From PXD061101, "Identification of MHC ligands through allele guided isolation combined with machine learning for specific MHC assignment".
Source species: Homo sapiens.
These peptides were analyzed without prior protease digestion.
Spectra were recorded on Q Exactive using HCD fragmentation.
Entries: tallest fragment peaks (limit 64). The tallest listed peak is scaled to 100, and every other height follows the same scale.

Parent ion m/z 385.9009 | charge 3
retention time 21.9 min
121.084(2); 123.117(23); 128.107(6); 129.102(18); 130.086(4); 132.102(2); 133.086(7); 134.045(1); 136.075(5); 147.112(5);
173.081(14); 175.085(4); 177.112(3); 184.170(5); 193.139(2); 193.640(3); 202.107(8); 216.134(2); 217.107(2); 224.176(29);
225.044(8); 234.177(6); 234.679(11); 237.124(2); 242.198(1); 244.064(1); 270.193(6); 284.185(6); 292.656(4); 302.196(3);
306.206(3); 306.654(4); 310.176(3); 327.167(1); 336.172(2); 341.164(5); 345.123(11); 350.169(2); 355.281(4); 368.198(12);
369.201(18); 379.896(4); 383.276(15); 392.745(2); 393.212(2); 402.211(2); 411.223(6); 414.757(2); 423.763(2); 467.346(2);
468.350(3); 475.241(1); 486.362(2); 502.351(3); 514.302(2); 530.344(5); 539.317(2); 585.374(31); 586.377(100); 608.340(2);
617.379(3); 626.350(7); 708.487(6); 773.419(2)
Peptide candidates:
1) RLLFSKTYK (prob. 99%)
Calculated monoisotopic mass: 1154.6812 Da
Error: -0.3 ppm
Cleavages seen: 7 of 8
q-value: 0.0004
Protein: Serine palmitoyltransferase 1 (SPTLC1, O15269)
Species: Homo sapiens
Precursor neutral mass: 1154.681 Da
Order not shown by the fragments: R1-L2
Explained peaks:
121.084(2) unassigned; 123.117(23) unassigned; 128.107(6) unassigned; 129.102(18) y1-H2O; 130.086(4) y1-NH3; 132.102(2) unassigned; 133.086(7) unassigned; 134.045(1) unassigned; 136.075(5) Y immonium; 147.112(5) y1;
173.081(14) unassigned; 175.085(4) unassigned; 177.112(3) unassigned; 184.170(5) unassigned; 193.139(2) unassigned; 193.640(3) unassigned; 202.107(8) unassigned; 216.134(2) unassigned; 217.107(2) unassigned; 224.176(29) unassigned;
225.044(8) unassigned; 234.177(6) unassigned; 234.679(11) unassigned; 237.124(2) unassigned; 242.198(1) a2; 244.064(1) unassigned; 270.193(6) b2; 284.185(6) unassigned; 292.656(4) unassigned; 302.196(3) unassigned;
306.206(3) unassigned; 306.654(4) unassigned; 310.176(3) y2; 327.167(1) unassigned; 336.172(2) unassigned; 341.164(5) unassigned; 345.123(11) unassigned; 350.169(2) unassigned; 355.281(4) a3; 368.198(12) unassigned;
369.201(18) unassigned; 379.896(4) parent-H2O^3; 383.276(15) b3; 392.745(2) unassigned; 393.212(2) y3-H2O; 402.211(2) unassigned; 411.223(6) y3; 414.757(2) b7-H2O^2; 423.763(2) b7^2; 467.346(2) unassigned;
468.350(3) unassigned; 475.241(1) unassigned; 486.362(2) unassigned; 502.351(3) a4; 514.302(2) unassigned; 530.344(5) b4; 539.317(2) y4; 585.374(31) unassigned; 586.377(100) unassigned; 608.340(2) y5-H2O;
617.379(3) b5; 626.350(7) y5; 708.487(6) unassigned; 773.419(2) y6